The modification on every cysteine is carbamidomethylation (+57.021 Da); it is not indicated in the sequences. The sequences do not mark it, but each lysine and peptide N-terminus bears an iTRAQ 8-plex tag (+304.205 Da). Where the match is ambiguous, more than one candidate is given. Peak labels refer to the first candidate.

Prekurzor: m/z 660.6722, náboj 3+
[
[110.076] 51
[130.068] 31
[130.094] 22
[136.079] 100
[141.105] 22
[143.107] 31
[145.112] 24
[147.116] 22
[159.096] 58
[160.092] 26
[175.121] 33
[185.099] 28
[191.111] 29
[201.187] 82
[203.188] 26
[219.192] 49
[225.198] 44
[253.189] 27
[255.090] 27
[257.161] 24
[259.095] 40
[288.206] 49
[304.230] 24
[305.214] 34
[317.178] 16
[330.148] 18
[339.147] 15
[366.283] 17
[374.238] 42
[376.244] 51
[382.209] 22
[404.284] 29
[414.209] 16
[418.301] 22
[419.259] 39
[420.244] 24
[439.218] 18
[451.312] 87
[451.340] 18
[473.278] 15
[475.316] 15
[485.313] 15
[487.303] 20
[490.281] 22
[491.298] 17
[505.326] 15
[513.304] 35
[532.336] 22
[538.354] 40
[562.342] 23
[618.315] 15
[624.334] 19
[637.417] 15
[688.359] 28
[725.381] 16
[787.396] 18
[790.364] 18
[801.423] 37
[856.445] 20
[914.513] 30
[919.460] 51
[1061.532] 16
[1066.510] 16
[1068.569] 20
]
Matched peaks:
- imm Y, 136.08
- y1, 175.12
- b2 2+, 257.16
- y2, 288.21
- intact tag, 305.21
- b1, 376.24
- a2, 485.31
- b2, 513.30
- y6, 688.36
- y12-H2O 2+, 725.38
- b4-NH3, 787.40
- y8, 914.51
- b5, 919.46
- b6, 1066.51
Sequence: AHYQDFILAVDDLR
Match confidence: high, 98%
Also possible: nothing close
Modifications: only the fixed ones
Molecular formula: C83[13C]7H138N23[15N]O26
Mass error: -23.8 ppm
Share of listed intensity explained: 26%
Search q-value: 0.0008
Protein match: Exocyst complex component (Ahy_B06g080558, A0A444YID2)
Neutral mass: 1978.995 Da
Order not fixed by the main ion series: Y3-D5, A9-D12

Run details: The sample was prepared from Arachis hypogaea. Sample conditions: run type: fraction series; material: shell; extract: high-pH reversed-phase peptide fraction; itraq channels: mixed treatment conditions. Proteolysis was carried out with trypsin. Run on TripleTOF 5600.